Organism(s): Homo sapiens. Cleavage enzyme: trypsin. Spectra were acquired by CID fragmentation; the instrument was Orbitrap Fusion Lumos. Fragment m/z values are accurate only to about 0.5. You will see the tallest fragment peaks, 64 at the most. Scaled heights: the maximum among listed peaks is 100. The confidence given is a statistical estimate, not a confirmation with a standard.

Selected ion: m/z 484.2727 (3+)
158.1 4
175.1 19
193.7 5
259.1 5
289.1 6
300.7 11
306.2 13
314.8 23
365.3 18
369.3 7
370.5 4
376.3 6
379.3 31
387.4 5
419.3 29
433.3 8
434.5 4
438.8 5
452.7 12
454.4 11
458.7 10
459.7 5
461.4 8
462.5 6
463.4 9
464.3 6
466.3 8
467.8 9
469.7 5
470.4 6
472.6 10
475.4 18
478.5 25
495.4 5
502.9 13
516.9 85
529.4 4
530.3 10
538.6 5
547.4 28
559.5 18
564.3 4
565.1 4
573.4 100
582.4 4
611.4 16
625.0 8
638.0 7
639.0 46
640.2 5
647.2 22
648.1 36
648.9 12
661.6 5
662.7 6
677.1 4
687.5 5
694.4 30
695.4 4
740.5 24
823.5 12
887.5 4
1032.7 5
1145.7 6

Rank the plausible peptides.
#1 (tmt)-RLEEFQLMR 0.99

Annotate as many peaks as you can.
175.1 y1, 193.7 b1 2+, 289.1 y2-NH3, 306.2 y2, 314.8 b3 2+, 379.3 b4 2+, 419.3 y3, 452.7 b5 2+, 467.8 y7-H2O 2+, 478.5 precursor-H2O 3+, 516.9 b6 2+, 530.3 y4-NH3, 547.4 y4, 564.3 b7-H2O 2+, 573.4 b7 2+, 611.4 b3-NH3, 639.0 b8 2+, 694.4 y5, 695.4 y5 iso1, 740.5 b4-NH3, 823.5 y6, 887.5 b5-NH3, 1032.7 b6, 1145.7 b7

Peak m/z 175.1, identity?
The peak at m/z 175.1 comes from y1, that is, the last residue (R), charge 1+.

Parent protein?
RNA-binding protein 41 (RBM41, Q96IZ5), residues 201 to 209.

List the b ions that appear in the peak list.
b1, b3, b4, b5, b6, b7 and b8.